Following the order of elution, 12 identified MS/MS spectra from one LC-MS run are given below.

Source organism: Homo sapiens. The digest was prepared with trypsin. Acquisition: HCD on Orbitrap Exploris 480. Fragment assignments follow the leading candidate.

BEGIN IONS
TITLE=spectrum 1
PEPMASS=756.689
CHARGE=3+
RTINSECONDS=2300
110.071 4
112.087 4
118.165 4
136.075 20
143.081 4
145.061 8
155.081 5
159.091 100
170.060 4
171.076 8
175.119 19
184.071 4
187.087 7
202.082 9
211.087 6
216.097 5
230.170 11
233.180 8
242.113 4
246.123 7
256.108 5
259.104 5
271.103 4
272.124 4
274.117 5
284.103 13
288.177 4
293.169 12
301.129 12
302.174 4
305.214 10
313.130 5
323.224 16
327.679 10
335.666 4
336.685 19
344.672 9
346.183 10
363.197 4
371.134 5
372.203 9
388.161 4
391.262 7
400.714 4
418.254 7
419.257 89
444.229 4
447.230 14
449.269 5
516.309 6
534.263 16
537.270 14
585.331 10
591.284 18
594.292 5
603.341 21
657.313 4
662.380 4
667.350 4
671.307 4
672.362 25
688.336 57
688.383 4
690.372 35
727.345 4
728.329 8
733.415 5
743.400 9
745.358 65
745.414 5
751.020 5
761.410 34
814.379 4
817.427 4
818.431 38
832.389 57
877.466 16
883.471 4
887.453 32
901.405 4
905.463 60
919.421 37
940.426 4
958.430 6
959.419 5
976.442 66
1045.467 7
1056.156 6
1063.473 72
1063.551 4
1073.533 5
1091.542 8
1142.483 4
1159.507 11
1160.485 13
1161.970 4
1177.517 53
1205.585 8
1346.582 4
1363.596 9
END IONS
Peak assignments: 175.119 y1, 346.183 y3, 447.230 y4, 534.263 y5, 591.284 y6, 688.336 y7, 344.672 y7^2, 745.358 y8, 832.389 y9, 919.421 y10, 976.442 y11, 1063.473 y12, 1177.517 y13, 1363.596 y14, 419.257 b1, 516.309 b2, 603.341 b3, 690.372 b4, 761.410 b5, 818.431 b6, 905.463 b7, 1091.542 b8, 1205.585 b9, 671.307 y7-17, 335.666 y7-18^2, 727.345 y8-18, 728.329 y8-17, 814.379 y9-18, 901.405 y10-18, 958.430 y11-18, 959.419 y11-17, 1045.467 y12-18, 1159.507 y13-18, 1160.485 y13-17, 585.331 b3-18, 672.362 b4-18, 743.400 b5-18, 887.453 b7-18, 1073.533 b8-18, 391.262 a1, 662.380 a4, 733.415 a5, 877.466 a7, 1063.551 a8, 751.020 p-17^3, 145.061 internal GS, 155.081 internal GP, 184.071 internal NS-18, 202.082 internal NS, 216.097 internal SAG, 242.113 internal SGP, 246.123 internal SW-28, 256.108 internal SW-18, 259.104 internal NSG, 272.124 internal PSS, 274.117 internal SW, 301.129 internal WN, 388.161 internal SWN, 112.087 immonium R-17, 159.091 immonium W, 305.214 tag ion
Possible identities:
- (tmtpro)-NPSSAGSWNSGSSGPGSTGNR, 99%
Modified residues: a TMTpro tag on the N-terminus | Calculated monoisotopic mass: 2267.0488 Da | Residues whose order the peaks leave open: G19-N20

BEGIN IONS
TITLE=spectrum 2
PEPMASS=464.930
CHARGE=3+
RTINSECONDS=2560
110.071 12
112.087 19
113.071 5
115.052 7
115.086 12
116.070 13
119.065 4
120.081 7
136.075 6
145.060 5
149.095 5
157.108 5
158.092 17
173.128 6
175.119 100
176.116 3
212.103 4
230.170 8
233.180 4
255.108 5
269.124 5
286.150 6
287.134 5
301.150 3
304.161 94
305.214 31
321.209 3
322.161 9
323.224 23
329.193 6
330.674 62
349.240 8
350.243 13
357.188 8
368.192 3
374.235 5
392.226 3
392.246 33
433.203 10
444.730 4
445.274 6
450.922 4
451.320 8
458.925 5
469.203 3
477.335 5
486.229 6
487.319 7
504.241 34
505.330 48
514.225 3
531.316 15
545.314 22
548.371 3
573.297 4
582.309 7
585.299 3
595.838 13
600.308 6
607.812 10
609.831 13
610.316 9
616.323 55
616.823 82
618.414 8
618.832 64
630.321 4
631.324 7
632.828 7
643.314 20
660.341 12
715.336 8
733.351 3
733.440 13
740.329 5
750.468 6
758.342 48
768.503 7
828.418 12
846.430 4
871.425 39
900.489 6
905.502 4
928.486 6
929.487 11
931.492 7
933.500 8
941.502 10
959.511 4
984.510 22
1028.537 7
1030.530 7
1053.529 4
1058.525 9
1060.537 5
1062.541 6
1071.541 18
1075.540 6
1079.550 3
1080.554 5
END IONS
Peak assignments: 175.119 y1, 304.161 y2, 433.203 y3, 504.241 y4, 660.341 y5, 330.674 y5^2, 444.730 y7^2, 392.246 b1, 505.330 b2, 618.414 b3, 733.440 b4, 445.274 b5^2, 545.314 b7^2, 609.831 b8^2, 157.108 y1-18, 158.092 y1-17, 286.150 y2-18, 287.134 y2-17, 486.229 y4-18, 643.314 y5-17, 322.161 y5-17^2, 758.342 y6-17, 871.425 y7-17, 984.510 y8-17, 487.319 b2-18, 477.335 a2, 458.925 p-18^3, 357.188 internal RAE, 112.087 immonium R-17, 305.214 tag ion
Possible identities:
- (tmtpro)-SLLDRAEER, 99%
Modified residues: a TMTpro tag on the N-terminus | Calculated monoisotopic mass: 1391.7693 Da | Residues whose order the peaks leave open: none

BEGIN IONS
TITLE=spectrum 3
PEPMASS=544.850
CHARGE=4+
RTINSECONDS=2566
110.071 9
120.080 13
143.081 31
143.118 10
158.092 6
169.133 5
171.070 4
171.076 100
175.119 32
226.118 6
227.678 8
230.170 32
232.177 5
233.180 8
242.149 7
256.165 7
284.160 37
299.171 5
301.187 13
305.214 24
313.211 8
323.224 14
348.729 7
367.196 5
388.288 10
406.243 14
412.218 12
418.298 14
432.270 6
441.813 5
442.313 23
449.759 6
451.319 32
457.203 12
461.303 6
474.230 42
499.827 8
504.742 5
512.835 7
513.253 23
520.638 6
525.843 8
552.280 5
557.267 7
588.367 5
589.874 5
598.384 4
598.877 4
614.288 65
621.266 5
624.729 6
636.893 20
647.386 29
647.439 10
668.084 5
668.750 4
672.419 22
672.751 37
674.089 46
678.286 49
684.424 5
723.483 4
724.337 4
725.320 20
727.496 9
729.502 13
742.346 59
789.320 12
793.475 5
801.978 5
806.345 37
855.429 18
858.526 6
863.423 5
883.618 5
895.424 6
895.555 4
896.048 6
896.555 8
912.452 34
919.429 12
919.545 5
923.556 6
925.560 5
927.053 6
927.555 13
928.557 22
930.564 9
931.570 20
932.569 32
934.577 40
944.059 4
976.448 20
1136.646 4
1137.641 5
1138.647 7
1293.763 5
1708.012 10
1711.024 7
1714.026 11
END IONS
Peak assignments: 451.319 y1, 883.618 y2, 442.313 y2^2, 499.827 y3^2, 418.298 b1, 525.843 b4^2, 589.874 b5^2, 1293.763 b6, 647.386 b6^2, 305.214 tag ion
Possible identities:
- (tmtpro)-IK(tmtpro)AEQDK(tmtpro)K(tmtpro), 90%
Modified residues: a TMTpro tag on the N-terminus, a TMTpro tag on K2, a TMTpro tag on K7 and a TMTpro tag on K8 | Calculated monoisotopic mass: 2175.3733 Da | Residues whose order the peaks leave open: K2-E4

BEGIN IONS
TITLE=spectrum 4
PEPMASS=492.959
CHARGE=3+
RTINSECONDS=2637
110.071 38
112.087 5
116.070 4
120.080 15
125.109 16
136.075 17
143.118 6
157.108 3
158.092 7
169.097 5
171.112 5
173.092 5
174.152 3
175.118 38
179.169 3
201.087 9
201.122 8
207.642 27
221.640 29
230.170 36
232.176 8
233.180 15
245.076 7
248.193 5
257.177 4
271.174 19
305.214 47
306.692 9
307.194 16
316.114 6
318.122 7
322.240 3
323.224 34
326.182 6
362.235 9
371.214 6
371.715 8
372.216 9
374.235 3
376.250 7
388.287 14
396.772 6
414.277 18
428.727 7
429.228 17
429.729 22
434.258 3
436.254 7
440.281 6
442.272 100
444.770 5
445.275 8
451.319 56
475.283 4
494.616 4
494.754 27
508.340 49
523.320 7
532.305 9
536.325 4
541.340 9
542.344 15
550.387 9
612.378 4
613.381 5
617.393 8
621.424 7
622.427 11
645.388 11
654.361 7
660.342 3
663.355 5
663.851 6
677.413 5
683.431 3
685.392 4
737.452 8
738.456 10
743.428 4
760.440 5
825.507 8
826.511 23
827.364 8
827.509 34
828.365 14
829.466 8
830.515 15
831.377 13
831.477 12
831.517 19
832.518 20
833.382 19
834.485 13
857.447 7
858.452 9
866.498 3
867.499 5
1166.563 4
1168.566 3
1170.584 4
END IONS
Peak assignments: 451.319 y1, 508.340 y2, 621.424 y3, 442.272 b1, 221.640 b1^2, 541.340 b2, 271.174 b2^2, 612.378 b3, 306.692 b3^2, 371.214 b4^2, 428.727 b5^2, 414.277 a1, 316.114 internal AED, 110.071 immonium H, 305.214 tag ion
Possible identities:
- (tmtpro)-HVAEDLGK(tmtpro), 99%
Modified residues: a TMTpro tag on the N-terminus and a TMTpro tag on K8 | Calculated monoisotopic mass: 1475.8593 Da | Residues whose order the peaks leave open: none

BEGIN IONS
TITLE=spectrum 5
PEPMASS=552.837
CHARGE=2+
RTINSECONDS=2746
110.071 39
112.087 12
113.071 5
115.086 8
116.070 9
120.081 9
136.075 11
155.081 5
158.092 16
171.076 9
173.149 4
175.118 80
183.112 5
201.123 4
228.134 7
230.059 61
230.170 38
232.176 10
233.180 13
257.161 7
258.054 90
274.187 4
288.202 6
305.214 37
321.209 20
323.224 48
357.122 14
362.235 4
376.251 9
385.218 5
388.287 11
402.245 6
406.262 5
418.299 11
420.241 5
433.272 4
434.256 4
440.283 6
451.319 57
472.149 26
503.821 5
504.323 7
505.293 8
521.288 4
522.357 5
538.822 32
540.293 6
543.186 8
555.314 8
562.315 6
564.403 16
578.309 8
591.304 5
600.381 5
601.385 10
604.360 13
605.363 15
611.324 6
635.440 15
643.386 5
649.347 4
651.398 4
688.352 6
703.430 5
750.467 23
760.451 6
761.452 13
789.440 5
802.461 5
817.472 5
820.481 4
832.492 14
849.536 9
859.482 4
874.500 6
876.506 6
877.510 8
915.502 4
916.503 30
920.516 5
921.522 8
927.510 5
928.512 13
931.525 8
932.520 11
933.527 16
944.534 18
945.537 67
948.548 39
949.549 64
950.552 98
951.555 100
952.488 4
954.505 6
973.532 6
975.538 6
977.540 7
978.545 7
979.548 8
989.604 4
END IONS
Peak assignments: 175.118 y1, 274.187 y2, 402.245 y4, 600.381 y6, 376.251 b1, 505.293 b2, 604.360 b3, 703.430 b4, 760.451 b5, 158.092 y1-17, 257.161 y2-17, 385.218 y4-17, 112.087 immonium R-17, 305.214 tag ion
Possible identities:
- (tmtpro)-AEVVGAVR, 90%
Modified residues: a TMTpro tag on the N-terminus | Calculated monoisotopic mass: 1103.6623 Da | Residues whose order the peaks leave open: none

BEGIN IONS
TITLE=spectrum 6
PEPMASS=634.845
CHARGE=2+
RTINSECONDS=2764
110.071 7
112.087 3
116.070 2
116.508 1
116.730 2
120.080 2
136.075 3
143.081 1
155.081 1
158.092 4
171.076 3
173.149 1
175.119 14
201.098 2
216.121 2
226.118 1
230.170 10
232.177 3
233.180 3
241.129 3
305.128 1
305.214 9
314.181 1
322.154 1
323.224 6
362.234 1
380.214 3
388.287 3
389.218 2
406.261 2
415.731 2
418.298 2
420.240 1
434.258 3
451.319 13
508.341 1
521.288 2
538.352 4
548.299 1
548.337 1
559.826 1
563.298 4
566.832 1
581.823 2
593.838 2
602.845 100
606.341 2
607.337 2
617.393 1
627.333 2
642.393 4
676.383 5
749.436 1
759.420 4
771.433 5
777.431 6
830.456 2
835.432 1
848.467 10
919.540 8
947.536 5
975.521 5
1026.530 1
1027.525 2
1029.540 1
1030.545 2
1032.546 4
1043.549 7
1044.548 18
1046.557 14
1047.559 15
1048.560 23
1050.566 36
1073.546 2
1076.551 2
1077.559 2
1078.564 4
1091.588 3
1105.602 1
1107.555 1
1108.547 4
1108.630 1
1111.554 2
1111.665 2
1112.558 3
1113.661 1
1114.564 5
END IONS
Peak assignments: 175.119 y1, 322.154 y2, 835.432 y7, 434.258 b1, 563.298 b2, 676.383 b3, 777.431 b4, 848.467 b5, 947.536 b6, 158.092 y1-17, 305.128 y2-17, 642.393 y6-64, 771.433 y7-64, 759.420 b4-18, 830.456 b5-18, 1076.551 b7-18, 406.261 a1, 749.436 a4, 919.540 a6, 602.845 p-64^2, 112.087 immonium R-17, 305.214 tag ion, 1077.559 b7-18 M+1
Possible identities:
- (tmtpro)-EELTAVM(ox)R, 90%
Modified residues: a TMTpro tag on the N-terminus and oxidation on M7 | Calculated monoisotopic mass: 1267.6767 Da | Residues whose order the peaks leave open: none

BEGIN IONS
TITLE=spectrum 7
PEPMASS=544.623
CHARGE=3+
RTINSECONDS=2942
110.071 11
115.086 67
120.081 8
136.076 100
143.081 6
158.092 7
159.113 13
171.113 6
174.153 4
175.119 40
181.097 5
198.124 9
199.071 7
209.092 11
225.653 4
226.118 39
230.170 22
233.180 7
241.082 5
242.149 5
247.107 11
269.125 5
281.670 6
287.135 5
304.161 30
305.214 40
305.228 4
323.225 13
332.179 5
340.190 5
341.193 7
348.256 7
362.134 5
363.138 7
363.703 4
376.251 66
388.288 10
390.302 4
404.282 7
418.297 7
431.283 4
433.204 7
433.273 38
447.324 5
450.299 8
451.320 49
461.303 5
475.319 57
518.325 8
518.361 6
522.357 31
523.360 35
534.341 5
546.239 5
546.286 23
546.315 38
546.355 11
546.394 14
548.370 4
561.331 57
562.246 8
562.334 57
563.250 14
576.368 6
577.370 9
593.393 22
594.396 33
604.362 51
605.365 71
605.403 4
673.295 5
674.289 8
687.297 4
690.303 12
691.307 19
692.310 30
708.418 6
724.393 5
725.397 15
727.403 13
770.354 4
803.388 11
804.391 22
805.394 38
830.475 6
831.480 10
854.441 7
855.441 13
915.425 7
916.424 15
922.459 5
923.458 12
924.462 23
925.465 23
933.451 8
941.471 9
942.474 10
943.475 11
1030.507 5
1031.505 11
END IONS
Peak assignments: 175.119 y1, 304.161 y2, 433.204 y3, 562.246 y4, 690.303 y5, 803.388 y6, 376.251 b1, 475.319 b2, 604.362 b3, 158.092 y1-17, 287.135 y2-17, 348.256 a1, 447.324 a2, 576.368 a3, 305.214 tag ion
Possible identities:
- (tmtpro)-AVEPQLQEEER, 99%
Modified residues: a TMTpro tag on the N-terminus | Calculated monoisotopic mass: 1630.8487 Da | Residues whose order the peaks leave open: P4-Q5

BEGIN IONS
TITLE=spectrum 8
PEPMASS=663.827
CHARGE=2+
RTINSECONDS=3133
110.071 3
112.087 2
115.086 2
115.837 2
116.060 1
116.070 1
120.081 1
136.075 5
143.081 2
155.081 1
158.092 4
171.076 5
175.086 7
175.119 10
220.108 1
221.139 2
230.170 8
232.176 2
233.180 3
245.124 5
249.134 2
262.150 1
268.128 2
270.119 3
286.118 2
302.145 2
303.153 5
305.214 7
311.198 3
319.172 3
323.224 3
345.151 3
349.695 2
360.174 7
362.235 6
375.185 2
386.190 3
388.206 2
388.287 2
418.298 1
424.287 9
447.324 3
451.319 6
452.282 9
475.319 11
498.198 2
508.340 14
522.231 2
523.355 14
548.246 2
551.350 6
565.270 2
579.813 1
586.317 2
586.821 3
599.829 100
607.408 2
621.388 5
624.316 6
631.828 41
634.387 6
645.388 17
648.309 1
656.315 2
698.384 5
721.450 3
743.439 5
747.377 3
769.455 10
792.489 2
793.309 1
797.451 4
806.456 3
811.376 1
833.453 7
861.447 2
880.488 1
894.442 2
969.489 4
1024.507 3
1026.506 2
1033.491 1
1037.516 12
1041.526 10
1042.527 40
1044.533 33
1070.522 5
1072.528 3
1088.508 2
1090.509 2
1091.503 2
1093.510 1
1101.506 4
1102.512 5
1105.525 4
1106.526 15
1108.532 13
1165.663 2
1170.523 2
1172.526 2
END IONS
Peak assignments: 175.119 y1, 262.150 y2, 319.172 y3, 452.282 b1, 551.350 b2, 698.384 b3, 861.447 b4, 158.092 y1-17, 245.124 y2-17, 302.145 y3-17, 565.270 y5-64, 811.376 y7-64, 634.387 b3-64, 797.451 b4-64, 424.287 a1, 523.355 a2, 833.453 a4, 631.828 p-64^2, 112.087 immonium R-17, 120.081 immonium F, 136.075 immonium Y, 305.214 tag ion
Possible identities:
- (tmtpro)-FVM(ox)YM(ox)GSR, 90%
Modified residues: a TMTpro tag on the N-terminus, oxidation on M3 and oxidation on M5 | Calculated monoisotopic mass: 1325.6433 Da | Residues whose order the peaks leave open: none

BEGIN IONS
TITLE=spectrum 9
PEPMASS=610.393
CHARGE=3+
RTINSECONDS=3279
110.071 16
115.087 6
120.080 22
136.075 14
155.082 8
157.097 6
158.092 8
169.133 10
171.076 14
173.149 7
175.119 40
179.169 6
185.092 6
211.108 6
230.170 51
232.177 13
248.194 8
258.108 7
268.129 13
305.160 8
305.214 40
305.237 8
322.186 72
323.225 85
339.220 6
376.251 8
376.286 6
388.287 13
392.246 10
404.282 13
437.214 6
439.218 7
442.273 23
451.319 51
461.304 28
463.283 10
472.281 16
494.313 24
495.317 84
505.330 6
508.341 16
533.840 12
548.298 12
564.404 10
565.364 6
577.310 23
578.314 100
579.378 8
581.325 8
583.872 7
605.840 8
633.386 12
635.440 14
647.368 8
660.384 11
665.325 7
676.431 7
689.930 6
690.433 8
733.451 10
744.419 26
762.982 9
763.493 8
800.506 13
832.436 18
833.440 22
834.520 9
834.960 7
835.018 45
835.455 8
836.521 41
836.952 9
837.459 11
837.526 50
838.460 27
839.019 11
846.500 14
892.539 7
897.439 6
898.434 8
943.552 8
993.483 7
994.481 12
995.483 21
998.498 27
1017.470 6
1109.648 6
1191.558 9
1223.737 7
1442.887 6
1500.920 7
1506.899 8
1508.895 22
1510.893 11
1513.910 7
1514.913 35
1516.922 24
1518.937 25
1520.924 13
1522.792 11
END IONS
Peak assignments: 451.319 y1, 564.404 y2, 635.440 y3, 763.493 y4, 892.539 y5, 392.246 b1, 505.330 b2, 533.840 b4^2, 633.386 b6^2, 689.930 b7^2, 305.214 tag ion, 690.433 b7^2 M+1
Possible identities:
- (tmtpro)-SLK(tmtpro)EQAIK(tmtpro), 90%
Modified residues: a TMTpro tag on the N-terminus, a TMTpro tag on K3 and a TMTpro tag on K8 | Calculated monoisotopic mass: 1828.1604 Da | Residues whose order the peaks leave open: none

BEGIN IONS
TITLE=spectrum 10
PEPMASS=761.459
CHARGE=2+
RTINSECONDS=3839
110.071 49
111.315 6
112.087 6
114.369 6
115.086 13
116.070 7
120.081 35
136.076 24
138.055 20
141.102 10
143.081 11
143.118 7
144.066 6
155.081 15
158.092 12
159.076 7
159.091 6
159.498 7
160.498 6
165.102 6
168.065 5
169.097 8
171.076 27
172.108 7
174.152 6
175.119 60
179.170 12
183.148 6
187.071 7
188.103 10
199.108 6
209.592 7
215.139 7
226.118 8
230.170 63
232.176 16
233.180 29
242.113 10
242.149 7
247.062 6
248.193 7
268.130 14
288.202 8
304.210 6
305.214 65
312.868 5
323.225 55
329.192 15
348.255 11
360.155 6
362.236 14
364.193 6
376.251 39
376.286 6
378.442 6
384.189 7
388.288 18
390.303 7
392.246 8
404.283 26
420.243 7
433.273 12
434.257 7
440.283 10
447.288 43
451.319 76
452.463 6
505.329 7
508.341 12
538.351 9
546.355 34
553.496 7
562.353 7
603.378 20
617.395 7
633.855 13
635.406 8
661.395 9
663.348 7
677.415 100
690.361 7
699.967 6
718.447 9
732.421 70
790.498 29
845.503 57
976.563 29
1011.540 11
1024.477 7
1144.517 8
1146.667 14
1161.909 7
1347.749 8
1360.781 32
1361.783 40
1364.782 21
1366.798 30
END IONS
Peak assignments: 451.319 y1, 677.415 y3, 790.498 y4, 976.563 y6, 1146.667 y8, 376.251 b1, 447.288 b2, 546.355 b3, 603.378 b4, 732.421 b5, 845.503 b6, 562.353 y2-18, 348.255 a1, 305.214 tag ion
Possible identities:
- (tmtpro)-AAVGELPEK(tmtpro), 99%
Modified residues: a TMTpro tag on the N-terminus and a TMTpro tag on K9 | Calculated monoisotopic mass: 1520.9059 Da | Residues whose order the peaks leave open: P7-E8

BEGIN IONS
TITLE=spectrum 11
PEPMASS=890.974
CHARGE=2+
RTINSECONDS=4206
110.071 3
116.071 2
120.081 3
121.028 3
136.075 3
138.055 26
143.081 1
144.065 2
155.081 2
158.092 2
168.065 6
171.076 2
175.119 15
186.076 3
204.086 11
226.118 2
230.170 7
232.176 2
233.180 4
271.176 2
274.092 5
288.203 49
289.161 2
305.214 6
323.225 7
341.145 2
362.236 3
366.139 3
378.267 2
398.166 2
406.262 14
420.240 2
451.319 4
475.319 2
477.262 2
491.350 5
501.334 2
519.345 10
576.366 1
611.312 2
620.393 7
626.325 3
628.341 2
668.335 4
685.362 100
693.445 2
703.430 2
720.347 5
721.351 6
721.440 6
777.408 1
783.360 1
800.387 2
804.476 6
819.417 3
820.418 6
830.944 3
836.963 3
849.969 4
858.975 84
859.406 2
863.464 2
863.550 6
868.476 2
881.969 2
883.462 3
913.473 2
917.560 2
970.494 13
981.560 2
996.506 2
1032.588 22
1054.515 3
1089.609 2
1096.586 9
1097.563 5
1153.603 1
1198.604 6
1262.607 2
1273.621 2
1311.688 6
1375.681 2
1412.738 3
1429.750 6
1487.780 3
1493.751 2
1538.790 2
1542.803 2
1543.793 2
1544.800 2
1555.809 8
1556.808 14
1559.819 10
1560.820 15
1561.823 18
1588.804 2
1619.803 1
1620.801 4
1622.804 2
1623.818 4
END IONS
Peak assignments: 175.119 y1, 288.203 y2, 628.341 y5, 685.362 y6, 800.387 y7, 913.473 y8, 1262.607 y11, 1375.681 y12, 406.262 b1, 519.345 b2, 620.393 b3, 721.440 b4, 868.476 b5, 981.560 b6, 1096.586 b7, 1153.603 b8, 1493.751 b11, 158.092 y1-17, 271.176 y2-17, 611.312 y5-17, 668.335 y6-17, 783.360 y7-17, 996.506 y9-64, 1097.563 y10-64, 1198.604 y11-64, 1311.688 y12-64, 501.334 b2-18, 703.430 b4-18, 804.476 b5-64, 917.560 b6-64, 1032.588 b7-64, 1089.609 b8-64, 1429.750 b11-64, 378.267 a1, 491.350 a2, 693.445 a4, 858.975 p-64^2, 881.969 p-18^2, 341.145 internal PQD, 398.166 internal DGPQ, 305.214 tag ion
Possible identities:
- (tmtpro)-TITTM(ox)IDGPQDLR, 99%
Modified residues: a TMTpro tag on the N-terminus and oxidation on M5 | Calculated monoisotopic mass: 1779.9361 Da | Residues whose order the peaks leave open: P9-D11

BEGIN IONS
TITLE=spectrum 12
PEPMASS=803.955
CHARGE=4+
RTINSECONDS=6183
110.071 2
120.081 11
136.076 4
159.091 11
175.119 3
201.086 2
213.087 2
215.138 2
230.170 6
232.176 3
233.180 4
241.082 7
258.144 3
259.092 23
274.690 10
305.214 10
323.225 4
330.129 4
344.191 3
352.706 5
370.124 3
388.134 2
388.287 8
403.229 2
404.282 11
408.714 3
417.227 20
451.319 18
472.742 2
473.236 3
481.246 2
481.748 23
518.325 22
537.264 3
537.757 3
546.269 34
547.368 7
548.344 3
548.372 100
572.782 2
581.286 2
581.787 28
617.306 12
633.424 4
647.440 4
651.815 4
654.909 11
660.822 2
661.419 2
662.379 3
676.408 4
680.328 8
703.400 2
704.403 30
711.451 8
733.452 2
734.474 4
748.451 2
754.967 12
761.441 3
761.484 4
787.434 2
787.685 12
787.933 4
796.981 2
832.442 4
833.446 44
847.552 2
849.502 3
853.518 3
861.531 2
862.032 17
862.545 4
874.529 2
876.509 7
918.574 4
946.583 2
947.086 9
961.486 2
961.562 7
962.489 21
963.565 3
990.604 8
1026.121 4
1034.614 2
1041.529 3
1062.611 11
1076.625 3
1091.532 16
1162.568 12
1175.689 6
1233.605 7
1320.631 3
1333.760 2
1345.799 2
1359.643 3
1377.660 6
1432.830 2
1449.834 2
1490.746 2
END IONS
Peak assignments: 451.319 y1, 548.372 y2, 274.690 y2^2, 647.440 y3, 761.484 y4, 876.509 y5, 654.909 y6^2, 711.451 y7^2, 754.967 y8^2, 862.032 y10^2, 918.574 y11^2, 947.086 y12^2, 990.604 y13^2, 1026.121 y14^2, 404.282 b1, 518.325 b2, 704.403 b3, 833.446 b4, 962.489 b5, 1091.532 b6, 1162.568 b7, 1233.605 b8, 1320.631 b9, 1377.660 b10, 1490.746 b11, 796.981 y9-17^2, 853.518 y10-17^2, 1359.643 b10-18, 676.408 a3, 201.086 internal EA, 215.138 internal LT, 241.082 internal EE-18, 258.144 internal SGL, 259.092 internal EE, 330.129 internal EEA, 370.124 internal EEE-18, 388.134 internal EEE, 633.424 internal SLK(tmtpro), 661.419 internal LK(tmtpro)D, 662.379 internal K(tmtpro)DN, 734.474 internal TSLK(tmtpro), 748.451 internal SLK(tmtpro)D, 761.441 internal K(tmtpro)DNV, 159.091 immonium W, 305.214 tag ion
Possible identities:
- (tmtpro)-VNWEEEAASGLLTSLK(tmtpro)DNVPK(tmtpro), 99%
Modified residues: a TMTpro tag on the N-terminus, a TMTpro tag on K16 and a TMTpro tag on K21 | Calculated monoisotopic mass: 3211.7910 Da | Residues whose order the peaks leave open: L12-T13